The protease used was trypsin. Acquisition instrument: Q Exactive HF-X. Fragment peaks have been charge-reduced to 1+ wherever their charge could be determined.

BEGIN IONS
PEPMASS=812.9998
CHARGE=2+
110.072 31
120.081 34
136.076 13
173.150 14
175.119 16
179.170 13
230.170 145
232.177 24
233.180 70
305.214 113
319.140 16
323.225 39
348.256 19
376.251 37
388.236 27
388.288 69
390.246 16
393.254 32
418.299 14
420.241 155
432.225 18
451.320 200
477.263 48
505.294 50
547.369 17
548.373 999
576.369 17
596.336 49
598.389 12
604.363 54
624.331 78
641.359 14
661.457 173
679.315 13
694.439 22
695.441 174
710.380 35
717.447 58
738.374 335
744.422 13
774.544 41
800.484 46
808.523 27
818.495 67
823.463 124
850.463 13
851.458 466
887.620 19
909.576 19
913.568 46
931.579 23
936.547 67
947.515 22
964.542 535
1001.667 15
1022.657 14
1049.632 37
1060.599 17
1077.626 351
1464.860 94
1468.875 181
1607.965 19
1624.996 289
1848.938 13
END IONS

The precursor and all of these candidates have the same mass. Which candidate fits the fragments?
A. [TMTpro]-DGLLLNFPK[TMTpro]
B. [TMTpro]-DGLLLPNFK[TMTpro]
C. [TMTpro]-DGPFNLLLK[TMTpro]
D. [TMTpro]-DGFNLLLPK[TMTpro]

Answer: D

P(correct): 99%
Fragment assignments: 548.373 is y(2) | 964.542 is b(6) | 851.458 is b(5) | 1077.626 is b(7) | 738.374 is b(4) | 1624.996 is parent | 451.320 is y(1) | 661.457 is y(3) | 420.241 is b(1) | 823.463 is a(5) | 305.214 is tag ion | 624.331 is b(3) | 936.547 is a(6) | 596.336 is a(3) | 477.263 is b(2) | 774.544 is y(4) | 1049.632 is a(7) | 710.380 is a(4) | 120.081 is imm(F) | 947.515 is b(6)-NH3 | 887.620 is y(5) | 432.225 is internal GFNL | 1060.599 is b(7)-NH3 | 319.140 is internal GFN | 1001.667 is y(6)